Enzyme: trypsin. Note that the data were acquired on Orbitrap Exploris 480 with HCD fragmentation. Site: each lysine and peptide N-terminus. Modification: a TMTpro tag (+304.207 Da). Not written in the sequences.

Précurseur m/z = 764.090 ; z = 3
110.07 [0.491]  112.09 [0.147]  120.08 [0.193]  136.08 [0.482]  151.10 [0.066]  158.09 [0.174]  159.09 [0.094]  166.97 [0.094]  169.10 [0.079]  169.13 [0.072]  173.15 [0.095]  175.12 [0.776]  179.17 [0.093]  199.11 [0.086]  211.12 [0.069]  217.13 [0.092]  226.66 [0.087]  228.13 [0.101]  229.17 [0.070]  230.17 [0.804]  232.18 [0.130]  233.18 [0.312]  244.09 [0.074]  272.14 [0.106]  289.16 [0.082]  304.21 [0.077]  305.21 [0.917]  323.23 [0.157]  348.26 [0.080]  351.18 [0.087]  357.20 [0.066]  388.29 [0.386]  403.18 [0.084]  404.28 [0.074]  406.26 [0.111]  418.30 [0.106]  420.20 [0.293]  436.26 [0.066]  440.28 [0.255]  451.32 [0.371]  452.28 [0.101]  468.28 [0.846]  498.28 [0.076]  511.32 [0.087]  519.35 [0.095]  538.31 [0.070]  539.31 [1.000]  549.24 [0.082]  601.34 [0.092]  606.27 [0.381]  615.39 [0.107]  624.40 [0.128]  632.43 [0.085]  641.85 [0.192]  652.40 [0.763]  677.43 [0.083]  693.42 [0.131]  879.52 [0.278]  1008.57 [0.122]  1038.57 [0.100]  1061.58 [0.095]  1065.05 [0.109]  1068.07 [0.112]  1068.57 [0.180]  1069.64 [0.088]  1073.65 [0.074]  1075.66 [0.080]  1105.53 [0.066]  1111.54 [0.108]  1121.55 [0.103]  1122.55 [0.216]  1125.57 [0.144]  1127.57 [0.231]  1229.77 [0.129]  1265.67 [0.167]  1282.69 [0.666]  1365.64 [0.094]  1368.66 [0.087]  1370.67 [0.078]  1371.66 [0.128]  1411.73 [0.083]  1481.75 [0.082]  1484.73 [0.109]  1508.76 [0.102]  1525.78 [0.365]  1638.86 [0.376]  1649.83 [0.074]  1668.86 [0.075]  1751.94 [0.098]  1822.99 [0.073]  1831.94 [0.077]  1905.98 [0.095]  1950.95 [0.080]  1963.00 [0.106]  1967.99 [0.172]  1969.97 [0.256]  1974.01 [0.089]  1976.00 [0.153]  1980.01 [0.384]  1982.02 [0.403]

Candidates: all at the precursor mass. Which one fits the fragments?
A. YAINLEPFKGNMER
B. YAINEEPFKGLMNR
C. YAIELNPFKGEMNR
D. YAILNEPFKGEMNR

(D)
Tally of matched b and y ions: 15 for A, 9 for B, 15 for C and 18 for D.

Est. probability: 0.99
Assigned peaks:
112.09: immonium R-NH3
120.08: immonium F
136.08: immonium Y
158.09: y1-NH3+
175.12: y1+
228.13: int. LN
244.09: int. NE
272.14: y2-NH3+
289.16: y2+
305.21: tag ion
403.18: y3-NH3+
420.20: y3+
440.28: a1+
468.28: b1+
511.32: a2+
539.31: b2+
549.24: y4+
606.27: y5+
624.40: a3+
641.85: y8++
652.40: b3+
677.43: int. PFK
879.52: b5+
1008.57: b6+
1038.57: y6+
1265.67: y8-NH3+
1282.69: y8+
1411.73: y9+
1508.76: y10-NH3+
1525.78: y10+
1638.86: y11+
1751.94: y12+
1822.99: y13+